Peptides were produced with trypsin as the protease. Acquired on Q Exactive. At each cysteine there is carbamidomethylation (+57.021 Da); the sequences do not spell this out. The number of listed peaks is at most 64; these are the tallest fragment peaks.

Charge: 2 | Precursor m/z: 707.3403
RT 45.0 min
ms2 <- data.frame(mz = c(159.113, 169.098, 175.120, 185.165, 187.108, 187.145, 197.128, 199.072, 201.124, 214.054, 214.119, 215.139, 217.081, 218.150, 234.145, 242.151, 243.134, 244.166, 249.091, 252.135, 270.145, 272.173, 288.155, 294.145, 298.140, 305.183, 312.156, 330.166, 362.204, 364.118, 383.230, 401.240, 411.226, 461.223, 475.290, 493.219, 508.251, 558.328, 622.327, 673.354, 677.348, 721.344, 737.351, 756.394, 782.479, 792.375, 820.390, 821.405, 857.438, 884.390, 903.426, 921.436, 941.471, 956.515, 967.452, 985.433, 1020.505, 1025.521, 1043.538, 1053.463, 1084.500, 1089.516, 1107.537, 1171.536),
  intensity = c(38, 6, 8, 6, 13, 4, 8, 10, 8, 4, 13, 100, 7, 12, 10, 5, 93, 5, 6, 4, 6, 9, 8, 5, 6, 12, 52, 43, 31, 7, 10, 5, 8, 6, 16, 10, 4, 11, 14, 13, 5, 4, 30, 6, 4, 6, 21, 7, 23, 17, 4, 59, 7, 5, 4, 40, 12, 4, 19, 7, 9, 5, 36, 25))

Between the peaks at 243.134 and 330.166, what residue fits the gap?
Spacing 87.032 -> serine (S), residue mass 87.032.

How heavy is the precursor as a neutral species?
1412.666 Da, which is the difference m/z − 1.00728 multiplied by 2.

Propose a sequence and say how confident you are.
LESVTM(+15.99)DM(+15.99)LGSAK
Chance of being right: 99%

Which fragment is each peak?
159.113  int(SV-CO)
169.098  int(SV-H2O)
187.108  int(SV)
199.072  int(ES-H2O)
201.124  y2-NH3
215.139  a2
217.081  int(ES)
218.150  y2
243.134  b2
249.091  int(TM(+15.99))
288.155  y3-NH3
305.183  y3
312.156  b3-H2O
330.166  b3
362.204  y4
364.118  int(TM(+15.99)D)
411.226  b4-H2O
461.223  y9-CH4SO^2
475.290  y5
493.219  y9^2
558.328  y6-CH4SO
622.327  y6
673.354  y7-CH4SO
737.351  y7
820.390  y8-CH4SO
884.390  y8
921.436  y9-CH4SO
985.433  y9
1020.505  y10-CH4SO
1084.500  y10
1107.537  y11-CH4SO
1171.536  y11

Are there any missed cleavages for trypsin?
No.

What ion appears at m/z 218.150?
For m/z 218.150, the assignment is y2: the last 2 residues (AK), charge 1+.

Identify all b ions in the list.
b2 and b3.